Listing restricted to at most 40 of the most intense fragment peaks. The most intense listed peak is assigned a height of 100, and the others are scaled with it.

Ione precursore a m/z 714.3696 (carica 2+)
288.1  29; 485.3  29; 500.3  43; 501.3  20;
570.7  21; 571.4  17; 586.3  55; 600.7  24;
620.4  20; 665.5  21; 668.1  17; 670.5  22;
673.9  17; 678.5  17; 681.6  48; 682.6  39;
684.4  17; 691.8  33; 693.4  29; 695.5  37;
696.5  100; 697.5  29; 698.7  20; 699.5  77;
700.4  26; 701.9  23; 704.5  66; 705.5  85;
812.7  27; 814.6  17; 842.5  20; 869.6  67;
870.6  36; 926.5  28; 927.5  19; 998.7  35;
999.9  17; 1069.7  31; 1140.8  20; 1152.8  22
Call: GMVAAEGILTSHGGK
Chance of being right: 0.99
PTMs: none
Elemental formula: C60H102N18O20S
Calculated monoisotopic mass: 1426.7238 Da
Intensity explained: 47%
Bonds covered: 9 of 14
Precursor neutral mass: 1426.725 Da
Labelled peaks: 288.1 [b3]; 485.3 [y5]; 500.3 [y10++]; 586.3 [y6]; 620.4 [y13++]; 699.5 [y7]; 700.4 [y7 13C]; 705.5 [p-H2O++]; 812.7 [y8]; 814.6 [a9]; 842.5 [b9]; 869.6 [y9]; 870.6 [y9 13C]; 998.7 [y10]; 1069.7 [y11]; 1140.8 [y12]

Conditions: The proteins were cleaved with trypsin. Fragment masses are of low resolution, good to about 0.5 m/z.